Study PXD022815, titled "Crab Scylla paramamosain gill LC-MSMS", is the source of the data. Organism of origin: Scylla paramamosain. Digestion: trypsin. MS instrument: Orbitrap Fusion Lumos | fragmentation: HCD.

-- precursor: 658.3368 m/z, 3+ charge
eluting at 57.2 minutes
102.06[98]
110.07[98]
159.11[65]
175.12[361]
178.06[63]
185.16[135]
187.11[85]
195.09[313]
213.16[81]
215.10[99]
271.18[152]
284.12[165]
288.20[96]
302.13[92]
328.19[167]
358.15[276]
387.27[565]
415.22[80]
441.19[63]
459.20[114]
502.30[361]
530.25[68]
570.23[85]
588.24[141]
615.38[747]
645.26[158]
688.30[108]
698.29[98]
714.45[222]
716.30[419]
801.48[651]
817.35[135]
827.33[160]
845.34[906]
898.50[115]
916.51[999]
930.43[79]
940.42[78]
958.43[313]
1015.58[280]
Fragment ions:
175.12	y1
288.20	y2
387.27	y3
502.30	y4
615.38	y5
714.45	y6
801.48	y7
916.51	y8
1015.58	y9
195.09	b2
358.15	b3
459.20	b4
588.24	b5
645.26	b6
716.30	b7
845.34	b8
958.43	b9
271.18	y2-NH3
898.50	y8-H2O
441.19	b4-H2O
570.23	b5-H2O
698.29	b7-H2O
827.33	b8-H2O
940.42	b9-H2O
688.30	a7
817.35	a8
930.43	a9
159.11	int(SV-CO)
185.16	int(LV-CO)
187.11	int(SV)
213.16	int(LV)
215.10	int(VD)
284.12	int(VDS-H2O)
302.13	int(VDS)
328.19	int(LVD)
415.22	int(LVDS)
102.06	imm. E
110.07	imm. H
Best candidate: GHYTEGAELVDSVLDVIR
ID confidence: 0.99
Other possibilities: none
Modifications: none; Chemical formula: C86H137N23O30; Calculated monoisotopic mass: 1971.9902 Da; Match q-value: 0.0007; Observed mass: 1971.989 Da